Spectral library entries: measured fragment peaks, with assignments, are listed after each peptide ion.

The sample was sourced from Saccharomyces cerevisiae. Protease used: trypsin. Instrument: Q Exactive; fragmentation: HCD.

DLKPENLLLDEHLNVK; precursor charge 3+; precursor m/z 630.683
```text
    130.086   8 [y1-NH3]
    136.075   11
    147.112   10 [y1]
    175.119   5
    183.112   11
    198.087   22
    199.106   6 [int. PE-CO]
    200.139   9 [int. NL-CO]
    201.123   38 [a2]
    202.081   5
    227.102   6 [int. PE]
    228.134   9 [int. NL]
    229.117   6 [b2]
    251.101   5
    278.515   6
    279.096   7
    284.920   5
    297.155   7
    315.164   11
    317.159   11
    341.145   11 [int. PEN]
    345.154   20
    360.225   8 [y3]
    381.175   7
    454.228   18 [int. PENL]
    473.305   11 [y4]
    497.748   7
    504.280   6
    567.312   9 [b10-H2O^2]
    610.362   6 [y5]
    697.349   23 [b6]
    739.404   9 [y6]
    767.413   19 [y13^2]
    767.917   21 [y13^2+i]
    793.415   6 [b7-NH3]
    810.432   32 [b7]
    821.421   7
    854.435   34 [y7]
    869.479   9
    948.512   100
    967.522   50 [y8]
    1033.561   9
    1080.597   20 [y9]
    1145.550   7
```
Estimated confidence: firm, 99%

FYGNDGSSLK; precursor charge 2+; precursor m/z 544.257
```text
    84.081   7 [Imm-K-NH3]
    86.097   12 [Imm-L/I]
    97.382   3
    101.071   2
    102.055   2
    120.081   100 [Imm-F]
    129.102   15 [y1-H2O]
    130.086   4 [y1-NH3]
    131.070   7
    136.075   79 [Imm-Y]
    147.112   8 [y1]
    157.133   9
    189.086   12
    217.081   4
    240.134   7
    244.165   3
    260.196   3 [y2]
    267.883   4
    268.891   6
    283.143   72 [a2]
    301.119   4
    311.138   9 [b2]
    347.228   4 [y3]
    347.848   41
    365.859   34
    388.224   3
    429.976   2
    463.775   9
    468.113   4
    468.801   6
    481.789   12
    491.281   10 [y5]
    507.761   2
    525.771   12
    573.344   2
    606.309   3 [y6]
    647.348   16
    720.346   8 [y7]
    742.440   3
    775.444   2
    777.374   76 [y8]
    904.490   3
    921.439   3
    940.435   17 [y9]
```
Estimated confidence: firm, 99%

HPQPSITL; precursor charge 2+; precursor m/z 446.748
```text
    70.066   3 [Imm-P]
    71.086   4
    72.081   11
    73.047   23
    74.047   3
    74.061   73 [Imm-T]
    75.045   1
    84.081   2
    85.102   4
    86.097   97 [Imm-L/I]
    91.058   41
    92.057   3
    93.055   3
    101.071   1 [Imm-Q]
    110.071   14 [Imm-H]
    128.107   2
    129.102   1
    132.102   71 [y1]
    138.066   1
    149.023   42
    149.044   14
    150.044   5
    151.042   2
    155.118   1
    167.034   8
    167.055   30
    168.055   10
    169.052   4
    169.133   3
    173.128   8
    175.119   1
    187.144   16
    197.128   1
    199.180   1
    201.123   3
    215.139   17 [y2-H2O]
    223.063   6
    224.063   2
    225.042   7
    225.061   1
    226.118   11
    227.040   1
    233.149   62 [y2]
    235.119   15 [b2]
    250.880   9
    251.132   1
    260.137   5
    262.150   2
    265.129   9 [b5-H2O^2]
    268.890   35
    273.642   1
    274.134   8 [b5^2]
    280.164   2
    325.983   1
    341.017   5
    342.017   16
    343.015   11
    343.998   3
    344.996   1
    345.166   27 [b3-H2O]
    348.856   12
    358.198   1
    359.028   43
    360.028   100
    361.026   73
    363.175   10 [b3]
    369.211   2
    372.197   4 [b7-H2O^2]
    381.203   9 [b7^2]
    393.222   1
    408.223   3
    410.203   1 [int. PQPS]
    430.089   8
    431.086   6
    435.232   1
    437.740   2 [p-H2O^2]
    505.273   2
    509.273   1
    512.307   1 [y5-H2O]
    521.279   3
    523.286   1 [int. PQPSI]
    529.252   9 [b5-H2O]
    547.260   13 [b5]
    614.341   9
    624.329   4
    625.319   1
    632.351   7 [a6]
    642.334   16 [b6-H2O]
    660.345   26 [b6]
    677.380   1
    691.387   6
    725.370   4
    743.383   9 [b7-H2O]
    761.389   7 [b7]
    792.435   2
```
Estimated confidence: firm, 98%

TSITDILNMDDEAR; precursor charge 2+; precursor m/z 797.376
```text
    119.085   4
    120.081   9
    129.054   13
    129.102   2
    135.080   28
    136.075   7
    147.065   7
    147.112   3
    161.092   9 [a2]
    165.076   17
    171.076   9 [b2-H2O]
    173.128   17 [int. SI-CO]
    175.119   12 [y1]
    187.144   3 [int. IT-CO]
    189.087   29 [b2]
    197.127   2 [int. IT-H2O]
    199.182   2
    200.138   3
    201.123   13 [int. SI]
    215.139   16 [int. IT]
    217.082   8 [int. TD]
    246.156   14 [y2]
    284.160   41 [b3-H2O]
    302.172   14 [b3]
    312.155   9 [int. ITD-H2O]
    316.972   5
    330.164   26 [int. ITD]
    353.067   8
    375.197   14 [y3]
    385.206   10 [b4-H2O]
    391.233   9
    399.185   8
    403.219   16 [b4]
    417.197   2 [int. SITD]
    443.248   4 [int. ITDI]
    451.045   9
    464.214   4
    467.862   4
    482.224   10
    490.223   16 [y4]
    500.233   20 [b5-H2O]
    512.272   3
    518.244   18 [b5]
    577.309   3
    595.308   5
    601.933   40
    605.254   17 [y5]
    613.320   9 [b6-H2O]
    631.328   8 [b6]
    704.120   7
    736.290   26 [y6]
    802.099   4
    833.310   8 [y7-NH3]
    850.334   78 [y7]
    861.306   3
    891.487   3
    946.401   4 [y8-NH3]
    962.510   3
    963.416   100 [y8]
    974.393   3
    1076.502   34 [y9]
    1126.558   3
    1143.559   3
    1174.505   3 [y10-NH3]
    1191.526   45 [y10]
    1275.557   3 [y11-NH3]
    1276.539   3
    1292.577   58 [y11]
    1405.670   3 [y12]
```
Estimated confidence: firm, 99%

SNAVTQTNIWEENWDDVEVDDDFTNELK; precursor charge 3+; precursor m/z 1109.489
```text
    273.118   76 [b3]
    278.244   17
    292.126   9
    344.191   8 [a4]
    372.188   33 [b4]
    473.233   10 [b5]
    503.281   10 [y4]
    558.281   12
    604.333   16 [y5]
    751.396   29 [y6]
    858.361   11
    866.423   16 [y7]
    912.440   28 [b9-NH3]
    929.468   46 [b9]
    981.445   17 [y8]
    1096.477   100 [y9]
    1098.504   10 [b10-NH3]
    1195.552   69 [y10]
    1196.533   25
    1244.619   14
    1306.578   11 [y11-H2O]
    1307.604   12
    1324.581   73 [y11]
    1332.530   11
    1335.592   11
    1418.103   12
    1423.664   12 [y12]
    1424.688   11
    1538.685   12 [y13]
    1653.697   17 [y14]
    1654.715   35
```
Estimated confidence: firm, 99%